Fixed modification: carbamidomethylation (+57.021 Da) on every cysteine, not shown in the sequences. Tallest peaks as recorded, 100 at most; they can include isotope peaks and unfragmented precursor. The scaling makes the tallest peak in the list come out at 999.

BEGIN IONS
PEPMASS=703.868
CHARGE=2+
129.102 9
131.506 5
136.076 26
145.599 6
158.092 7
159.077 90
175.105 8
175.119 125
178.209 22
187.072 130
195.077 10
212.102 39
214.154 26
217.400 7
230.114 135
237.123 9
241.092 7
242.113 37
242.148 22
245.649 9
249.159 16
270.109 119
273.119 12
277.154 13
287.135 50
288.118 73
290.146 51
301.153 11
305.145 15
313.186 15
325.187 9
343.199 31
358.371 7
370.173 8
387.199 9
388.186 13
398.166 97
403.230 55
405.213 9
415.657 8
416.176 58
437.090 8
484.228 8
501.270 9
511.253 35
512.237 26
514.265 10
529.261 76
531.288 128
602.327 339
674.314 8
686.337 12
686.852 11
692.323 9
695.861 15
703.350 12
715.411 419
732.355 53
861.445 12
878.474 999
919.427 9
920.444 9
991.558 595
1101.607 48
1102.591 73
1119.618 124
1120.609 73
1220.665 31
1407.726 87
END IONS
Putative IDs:
  DATQLYLAQIDR: 99%
Mods: none
Formula: C61H99N17O21
Explained intensity: 89%
Bond coverage: 10 of 11
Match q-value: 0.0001
Organism: Trichoplusia ni
Measured neutral mass: 1405.721 Da
Order not fixed by the main ion series: D1-A2
Marked peaks:
136.076  imm Y
158.092  y1-17
159.077  a2
175.119  y1
187.072  b2
212.102  internal TQ-18
214.154  internal QL-28
230.114  internal TQ
242.148  internal QL
249.159  internal LY-28
270.109  b3-18
273.119  y2-17
277.154  internal LY
288.118  b3
290.146  y2
301.153  internal ATQ
313.186  internal LAQ
325.187  internal TQL-18
343.199  internal TQL
388.186  a4
398.166  b4-18
403.230  y3
405.213  internal QLY
416.176  b4
501.270  a5
511.253  b5-18
512.237  b5-17
514.265  y4-17
529.261  b5
531.288  y4
602.327  y5
674.314  b6-18
692.323  b6
715.411  y6
861.445  y7-17
878.474  y7
991.558  y8
1101.607  y9-18
1102.591  y9-17
1119.618  y9
1220.665  y10

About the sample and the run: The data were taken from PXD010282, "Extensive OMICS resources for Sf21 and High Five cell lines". Species listed for the study: Spodoptera frugiperda and Trichoplusia ni. Experimental condition: strain: High Five; material: cells; extract: tryptic peptides, high pH reversed-phase prefractionated; method: MaxQuant Andromeda peak list, HCD FTMS. Proteins were subjected to digestion with trypsin. The peak lists were processed by MaxQuant, which moves fragments of known charge to their 1+ m/z.